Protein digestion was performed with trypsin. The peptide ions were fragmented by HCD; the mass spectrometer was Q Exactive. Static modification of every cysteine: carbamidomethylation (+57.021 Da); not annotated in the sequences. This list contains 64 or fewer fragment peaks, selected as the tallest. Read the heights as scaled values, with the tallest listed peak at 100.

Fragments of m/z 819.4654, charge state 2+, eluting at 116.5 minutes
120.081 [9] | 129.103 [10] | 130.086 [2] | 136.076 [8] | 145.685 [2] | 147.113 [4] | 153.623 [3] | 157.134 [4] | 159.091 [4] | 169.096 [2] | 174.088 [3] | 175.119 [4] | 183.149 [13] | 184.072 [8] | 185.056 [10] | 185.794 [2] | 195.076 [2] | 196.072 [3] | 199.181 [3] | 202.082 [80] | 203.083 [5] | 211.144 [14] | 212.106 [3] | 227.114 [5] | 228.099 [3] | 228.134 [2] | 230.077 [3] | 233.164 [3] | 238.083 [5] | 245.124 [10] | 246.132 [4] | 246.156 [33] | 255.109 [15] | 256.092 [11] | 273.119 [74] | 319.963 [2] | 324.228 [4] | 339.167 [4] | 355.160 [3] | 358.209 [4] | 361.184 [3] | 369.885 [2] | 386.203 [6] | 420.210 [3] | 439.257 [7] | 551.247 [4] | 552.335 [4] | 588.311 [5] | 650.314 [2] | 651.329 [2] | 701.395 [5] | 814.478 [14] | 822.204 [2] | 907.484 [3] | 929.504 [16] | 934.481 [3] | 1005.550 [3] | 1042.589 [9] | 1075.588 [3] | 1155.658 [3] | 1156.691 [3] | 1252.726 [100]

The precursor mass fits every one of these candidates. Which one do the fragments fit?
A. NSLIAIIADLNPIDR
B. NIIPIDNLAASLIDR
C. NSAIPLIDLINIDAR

Result: C, NSAIPLIDLINIDAR.

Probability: 0.99
Assigned peaks: a_2 174.088; y_1 175.119; internal-IP-CO 183.149; b_2-H2O 184.072; b_2-NH3 185.056; b_2 202.082; b_2 13C 203.083; internal-IP 211.144; internal-IN 228.134; a_3 245.124; y_2 246.156; b_3-H2O 255.109; b_3-NH3 256.092; b_3 273.119; internal-IPL 324.228; a_4 358.209; y_3 361.184; b_4 386.203; internal-PLID 439.257; internal-PLIDL 552.335; y_5 588.311; y_6 701.395; y_7 814.478; y_8 929.504; y_9 1042.589; y_11 1252.726